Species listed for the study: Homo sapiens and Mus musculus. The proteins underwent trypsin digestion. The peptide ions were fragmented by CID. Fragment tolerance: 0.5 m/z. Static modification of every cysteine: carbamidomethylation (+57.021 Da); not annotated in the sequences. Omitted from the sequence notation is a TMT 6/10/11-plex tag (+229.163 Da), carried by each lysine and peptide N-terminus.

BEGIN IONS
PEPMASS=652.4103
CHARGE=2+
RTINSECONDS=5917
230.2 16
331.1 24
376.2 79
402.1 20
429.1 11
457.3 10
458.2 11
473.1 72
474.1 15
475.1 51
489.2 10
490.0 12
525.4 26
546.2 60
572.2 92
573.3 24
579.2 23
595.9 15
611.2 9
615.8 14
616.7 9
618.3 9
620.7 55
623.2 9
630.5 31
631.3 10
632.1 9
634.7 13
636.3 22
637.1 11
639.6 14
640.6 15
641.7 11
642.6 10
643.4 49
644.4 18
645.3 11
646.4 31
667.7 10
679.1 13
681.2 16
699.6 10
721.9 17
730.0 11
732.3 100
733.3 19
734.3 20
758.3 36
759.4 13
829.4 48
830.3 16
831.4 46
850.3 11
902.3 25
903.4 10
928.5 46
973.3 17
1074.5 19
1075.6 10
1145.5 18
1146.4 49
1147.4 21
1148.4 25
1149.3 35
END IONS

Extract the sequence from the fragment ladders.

The precursor m/z of 652.4103 at charge 2+ translates to a neutral mass of 1302.806 Da.

y ladder (C-terminus first), start = water + proton (19.018):
y1 376.2: +357.2 = K(+229.16)
y2 475.1: +98.9 = V
y3 546.2: +71.1 = A
y4 732.3: +186.1 = W
y5 831.4: +99.1 = V
y6 902.3: +70.9 = A
y7 973.3: +71.0 = A
From the last y ion up to MH+: 330.5 = T with the terminal +229.16

b series (read from the N-terminus; start 1.007, a proton):
b1 331.1: +330.1 = T with the terminal +229.16
b2 402.1: +71.0 = A
b3 473.1: +71.0 = A
b4 572.2: +99.1 = V
b5 758.3: +186.1 = W
b6 829.4: +71.1 = A
b7 928.5: +99.1 = V
Remainder from the last b ion to MH+ minus water: 357.3 = K(+229.16)

The matching peptide is TAAVWAVK; 1302.807 Da is its calculated mass.

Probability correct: 99%
Peak labels:
y(1) +K	376.2
y(2) +V	475.1
y(3) +A	546.2
y(4) +W	732.3
y(5) +V	831.4
y(6) +A	902.3
y(7) +A	973.3
b(1) +T	331.1
b(2) +A	402.1
b(3) +A	473.1
b(4) +V	572.2
b(5) +W	758.3
b(6) +A	829.4
b(7) +V	928.5
y(2)-NH3	458.2
p-H2O²⁺	643.4
b(3) iso1	474.1
b(4) iso1	573.3
y(4) iso1	733.3
b(5) iso1	759.4
b(6) iso1	830.3
y(6) iso1	903.4